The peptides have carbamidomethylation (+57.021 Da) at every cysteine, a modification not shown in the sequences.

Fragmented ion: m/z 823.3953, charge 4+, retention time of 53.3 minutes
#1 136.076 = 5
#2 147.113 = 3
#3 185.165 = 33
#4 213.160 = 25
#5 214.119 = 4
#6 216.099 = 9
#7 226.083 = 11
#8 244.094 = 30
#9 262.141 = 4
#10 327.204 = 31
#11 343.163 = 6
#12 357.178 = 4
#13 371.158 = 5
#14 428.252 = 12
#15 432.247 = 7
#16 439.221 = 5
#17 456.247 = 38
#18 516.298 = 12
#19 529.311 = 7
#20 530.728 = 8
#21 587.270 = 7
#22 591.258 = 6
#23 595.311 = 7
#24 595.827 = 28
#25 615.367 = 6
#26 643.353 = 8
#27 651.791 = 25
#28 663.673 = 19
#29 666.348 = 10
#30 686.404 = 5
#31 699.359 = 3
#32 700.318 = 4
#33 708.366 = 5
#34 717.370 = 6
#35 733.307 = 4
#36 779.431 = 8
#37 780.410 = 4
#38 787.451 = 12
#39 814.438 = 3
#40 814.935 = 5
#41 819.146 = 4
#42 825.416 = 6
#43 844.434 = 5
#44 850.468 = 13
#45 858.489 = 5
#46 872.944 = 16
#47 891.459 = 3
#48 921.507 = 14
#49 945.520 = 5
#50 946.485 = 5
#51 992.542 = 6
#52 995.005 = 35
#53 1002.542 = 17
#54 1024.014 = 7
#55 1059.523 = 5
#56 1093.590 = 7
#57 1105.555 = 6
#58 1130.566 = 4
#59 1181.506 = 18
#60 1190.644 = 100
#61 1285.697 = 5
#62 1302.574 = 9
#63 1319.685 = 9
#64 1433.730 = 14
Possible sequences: {"NETHNHPTEIEPFGGASTCLGGAIRDPLSGR": "90%"}
Mods: only the fixed ones
Mass error: -0.4 ppm
Matched intensity: 28%
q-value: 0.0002
Neutral mass: 3289.552 Da
Residues the ladder does not order: N1-E2, T3-H6, P7-E9, G15-A16, S17-D26, P27-R31
Assignments:
#1 136.076 = 5 unknown
#2 147.113 = 3 unknown
#3 185.165 = 33 unknown
#4 213.160 = 25 unknown
#5 214.119 = 4 unknown
#6 216.099 = 9 a2
#7 226.083 = 11 b2-H2O
#8 244.094 = 30 b2
#9 262.141 = 4 unknown
#10 327.204 = 31 unknown
#11 343.163 = 6 unknown
#12 357.178 = 4 unknown
#13 371.158 = 5 unknown
#14 428.252 = 12 unknown
#15 432.247 = 7 unknown
#16 439.221 = 5 unknown
#17 456.247 = 38 unknown
#18 516.298 = 12 unknown
#19 529.311 = 7 y5
#20 530.728 = 8 b9 2+
#21 587.270 = 7 b10 2+
#22 591.258 = 6 unknown
#23 595.311 = 7 unknown
#24 595.827 = 28 unknown
#25 615.367 = 6 unknown
#26 643.353 = 8 unknown
#27 651.791 = 25 b11 2+
#28 663.673 = 19 y20 3+
#29 666.348 = 10 unknown
#30 686.404 = 5 unknown
#31 699.359 = 3 unknown
#32 700.318 = 4 b12 2+
#33 708.366 = 5 unknown
#34 717.370 = 6 unknown
#35 733.307 = 4 b6
#36 779.431 = 8 unknown
#37 780.410 = 4 y15 2+
#38 787.451 = 12 unknown
#39 814.438 = 3 unknown
#40 814.935 = 5 unknown
#41 819.146 = 4 precursor-NH3 4+
#42 825.416 = 6 unknown
#43 844.434 = 5 y17 2+
#44 850.468 = 13 unknown
#45 858.489 = 5 unknown
#46 872.944 = 16 y18 2+
#47 891.459 = 3 unknown
#48 921.507 = 14 unknown
#49 945.520 = 5 unknown
#50 946.485 = 5 y19 2+
#51 992.542 = 6 unknown
#52 995.005 = 35 y20 2+
#53 1002.542 = 17 unknown
#54 1024.014 = 7 unknown
#55 1059.523 = 5 y21 2+
#56 1093.590 = 7 unknown
#57 1105.555 = 6 unknown
#58 1130.566 = 4 unknown
#59 1181.506 = 18 unknown
#60 1190.644 = 100 unknown
#61 1285.697 = 5 unknown
#62 1302.574 = 9 b11
#63 1319.685 = 9 unknown
#64 1433.730 = 14 unknown

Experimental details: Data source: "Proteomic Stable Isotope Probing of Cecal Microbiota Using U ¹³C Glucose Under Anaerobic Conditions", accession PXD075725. Sample details: organism: mouse cecal microbiota; treatment: 100% U-13C glucose labelling; medium: deoxygenated M9 medium with 0.3 g/L sodium thioglycolate; setting: anaerobic incubation. The peptides come from proteins digested with trypsin. Instrument used: Orbitrap Fusion Lumos. Fragmentation used: HCD.